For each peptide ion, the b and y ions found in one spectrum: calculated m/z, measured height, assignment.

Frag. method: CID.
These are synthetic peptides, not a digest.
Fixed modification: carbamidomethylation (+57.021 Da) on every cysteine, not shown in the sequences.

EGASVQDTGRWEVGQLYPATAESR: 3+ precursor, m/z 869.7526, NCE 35
```
'366.188' '40' y7 2+
'447.719' '40' y8 2+
'462.231' '30' y4
'563.278' '30' y5
'568.291' '20' y10 2+
'572.267' '10' b6
'634.315' '40' y6
'646.336' '30' y12 2+
'658.797' '60' b12 2+
'687.294' '20' b7
'708.331' '120' b13 2+
'731.368' '1000' y7
'736.842' '40' b14 2+
'788.342' '20' b8
'800.871' '290' b15 2+
'803.897' '30' y14 2+
'845.364' '20' b9
'857.413' '550' b16 2+
'881.947' '10' y15 2+
'894.432' '680' y8
'910.458' '40' y16 2+
'938.945' '480' b17 2+
'960.982' '70' y17 2+
'987.471' '20' b18 2+
'1001.465' '30' b10
'1007.516' '180' y9
'1018.495' '100' y18 2+
'1022.990' '20' b19 2+
'1073.514' '60' b20 2+
'1082.525' '190' y19 2+
'1132.059' '50' y20 2+
'1135.574' '30' y10
'1173.553' '30' b22 2+
'1175.575' '50' y21 2+
'1187.544' '20' b11
'1192.596' '120' y11
'1217.069' '10' b23 2+
'1291.664' '30' y12
'1316.587' '30' b12
'1415.655' '40' b13
'1472.676' '20' b14
```

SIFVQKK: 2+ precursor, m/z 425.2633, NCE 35
```
'147.113' '10' y1
'201.123' '190' b2
'325.205' '1000' y5 2+
'348.192' '40' b3
'381.747' '110' y6 2+
'502.335' '390' y4
'649.403' '890' y5
'703.414' '40' b6
```

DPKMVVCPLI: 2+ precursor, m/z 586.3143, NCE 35
```
'245.186' '40' y2
'341.182' '60' b3
'342.239' '570' y3
'415.699' '50' b7 2+
'464.225' '350' b8 2+
'472.222' '90' b4
'480.274' '20' y8 2+
'502.269' '910' y4
'520.767' '930' b9 2+
'528.801' '240' y9 2+
'571.291' '360' b5
'601.338' '150' y5
'670.359' '1000' b6
'700.406' '110' y6
'830.390' '980' b7
'831.447' '420' y7
'927.443' '30' b8
'1040.527' '160' b9
```

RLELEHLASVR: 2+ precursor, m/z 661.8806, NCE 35
```
'270.192' '90' b2
'274.187' '40' y2
'341.703' '30' y6 2+
'361.219' '80' y3
'389.714' '460' b6 2+
'399.235' '330' b3
'432.257' '180' y4
'446.256' '320' b7 2+
'462.767' '30' y8 2+
'481.775' '370' b8 2+
'512.319' '100' b4
'525.291' '290' b9 2+
'527.288' '40' y9 2+
'545.341' '150' y5
'574.825' '80' b10 2+
'583.830' '90' y10 2+
'641.362' '860' b5
'682.399' '1000' y6
'778.421' '310' b6
'811.442' '160' y7
'891.505' '220' b7
'924.526' '680' y8
'962.542' '270' b8
'1049.574' '80' b9
'1053.569' '240' y9
'1148.642' '440' b10
'1166.653' '460' y10
```

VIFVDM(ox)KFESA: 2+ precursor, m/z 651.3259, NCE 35
```
'213.160' '100' b2
'306.130' '30' y3
'360.228' '170' b3
'422.181' '30' y7 2+
'425.231' '20' b7 2+
'453.198' '30' y4
'459.297' '130' b4
'471.715' '30' y8 2+
'498.765' '30' b8 2+
'545.250' '780' y9 2+
'563.286' '360' b9 2+
'574.324' '130' b5
'581.293' '70' y5
'601.792' '60' y10 2+
'606.802' '1000' b10 2+
'721.359' '80' b6
'728.328' '120' y6
'843.355' '380' y7
'849.454' '50' b7
'942.424' '250' y8
'996.522' '190' b8
'1089.492' '480' y9
'1125.565' '670' b9
```

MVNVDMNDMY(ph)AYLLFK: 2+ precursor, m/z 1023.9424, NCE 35
```
'294.181' '40' y2
'345.159' '180' b3
'407.265' '160' y3
'444.228' '130' b4
'520.349' '230' y4
'559.254' '130' b5
'564.764' '20' y8 2+
'622.277' '20' y9 2+
'679.299' '30' y10 2+
'683.413' '180' y5
'690.295' '120' b6
'744.819' '30' y11 2+
'754.450' '280' y6
'802.332' '120' y12 2+
'804.338' '80' b7
'851.866' '90' y13 2+
'908.888' '430' y14 2+
'919.365' '120' b8
'958.422' '80' y15 2+
'997.479' '480' y7
'1050.405' '90' b9
'1128.520' '320' y8
'1243.547' '550' y9
'1293.435' '100' b10
'1357.590' '790' y10
'1364.472' '140' b11
'1488.630' '530' y11
'1527.535' '190' b12
'1603.657' '1000' y12
'1640.620' '170' b13
'1702.726' '160' y13
'1753.703' '140' b14
'1816.769' '20' y14
'1900.772' '40' b15
```

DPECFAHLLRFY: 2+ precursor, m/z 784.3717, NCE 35
```
'485.251' '80' y3
'598.335' '80' y4
'613.811' '70' y9 2+
'620.301' '130' b10 2+
'649.229' '10' b5
'678.332' '50' y10 2+
'693.835' '60' b11 2+
'711.419' '70' y5
'720.266' '30' b6
'726.858' '1000' y11 2+
'848.478' '90' y6
'857.325' '30' b7
'919.515' '50' y7
'970.409' '60' b8
'1066.583' '40' y8
'1083.493' '60' b9
'1226.614' '40' y9
```

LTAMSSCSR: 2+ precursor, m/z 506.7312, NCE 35
```
'175.119' '30' y1
'215.139' '230' b2
'262.151' '40' y2
'286.176' '90' b3
'364.147' '10' y6 2+
'399.665' '120' y7 2+
'417.217' '140' b4
'422.182' '90' y3
'450.189' '80' y8 2+
'591.281' '20' b6
'596.246' '760' y5
'727.286' '400' y6
'751.311' '30' b7
'798.323' '1000' y7
'899.371' '70' y8
```

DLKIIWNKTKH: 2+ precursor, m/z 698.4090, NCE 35
```
'229.118' '11' b2
'284.172' '32' y2
'357.213' '129' b3
'385.219' '226' y3
'442.255' '32' b7 2+
'470.297' '387' b4
'506.303' '11' b8 2+
'513.314' '129' y4
'520.306' '32' y8 2+
'556.827' '43' b9 2+
'583.381' '269' b5
'584.353' '419' y9 2+
'620.874' '602' b10 2+
'627.357' '215' y5
'640.896' '634' y10 2+
'769.461' '97' b6
'813.437' '430' y6
'883.504' '86' b7
'926.521' '452' y7
'1011.599' '172' b8
'1039.605' '237' y8
'1112.646' '86' b9
'1167.700' '21' y9
'1240.741' '1000' b10
```

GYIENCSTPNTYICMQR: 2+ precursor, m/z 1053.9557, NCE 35
```
'434.218' '30' y3
'577.262' '30' b5
'594.249' '240' y4
'707.333' '170' y5
'737.292' '40' b6
'822.850' '30' y13 2+
'824.324' '20' b7
'870.396' '110' y6
'887.371' '40' y14 2+
'925.372' '130' b8
'943.913' '40' y15 2+
'971.444' '60' y7
'1022.425' '20' b9
'1085.487' '20' y8
'1136.468' '10' b10
'1182.539' '1000' y9
'1237.515' '30' b11
'1283.587' '160' y10
'1370.619' '160' y11
'1400.579' '50' b12
'1513.663' '110' b13
'1530.650' '80' y12
'1644.693' '60' y13
'1673.693' '20' b14
'1773.735' '20' y14
'1804.734' '20' b15
'1932.792' '40' b16
```

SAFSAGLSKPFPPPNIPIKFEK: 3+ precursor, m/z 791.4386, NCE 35
```
'306.145' '20' b3
'381.231' '10' y6 2+
'393.177' '20' b4
'423.224' '20' y3
'425.227' '10' b9 2+
'464.214' '30' b5
'521.235' '30' b6
'543.321' '40' y9 2+
'547.287' '10' b11 2+
'551.319' '20' y4
'591.848' '200' y10 2+
'595.814' '50' b12 2+
'634.320' '60' b7
'640.374' '910' y11 2+
'644.340' '20' b13 2+
'664.403' '10' y5
'692.867' '20' b14 2+
'713.908' '20' y12 2+
'721.352' '40' b8
'749.888' '20' b15 2+
'761.456' '230' y6
'762.435' '300' y13 2+
'806.430' '70' b16 2+
'826.482' '100' y14 2+
'849.446' '40' b9
'869.998' '480' y15 2+
'874.540' '30' y7
'926.540' '220' y16 2+
'946.499' '80' b10
'955.051' '1000' y17 2+
'975.546' '10' b19 2+
'988.583' '30' y8
'990.569' '350' y18 2+
'1034.085' '530' y19 2+
'1049.080' '20' b20 2+
'1085.635' '170' y9
'1093.568' '280' b11
'1107.620' '140' y20 2+
'1113.602' '60' b21 2+
'1182.688' '210' y10
'1190.620' '30' b12
'1279.741' '40' y11
'1523.862' '10' y13
```

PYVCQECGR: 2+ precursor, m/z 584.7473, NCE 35
```
'232.140' '40' y2
'261.123' '430' b2
'360.192' '180' b3
'392.171' '160' y3
'405.155' '30' y6 2+
'454.689' '50' y7 2+
'520.222' '90' b4
'521.214' '190' y4
'536.221' '90' y8 2+
'648.281' '40' b5
'649.272' '240' y5
'777.324' '80' b6
'809.303' '850' y6
'908.371' '1000' y7
'937.354' '30' b7
'1071.435' '130' y8
```

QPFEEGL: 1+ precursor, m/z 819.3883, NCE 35
```
'318.166' '333' y3
'373.187' '95' b3
'447.209' '238' y4
'502.230' '190' b4
'594.277' '1000' y5
'631.272' '952' b5
'688.294' '524' b6
'691.330' '190' y6
```

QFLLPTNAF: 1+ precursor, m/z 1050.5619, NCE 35
```
'389.218' '30' b3
'502.302' '30' b4
'549.267' '1000' y5
'662.351' '240' y6
'700.403' '20' b6
'775.435' '100' y7
'814.446' '50' b7
'885.483' '190' b8
```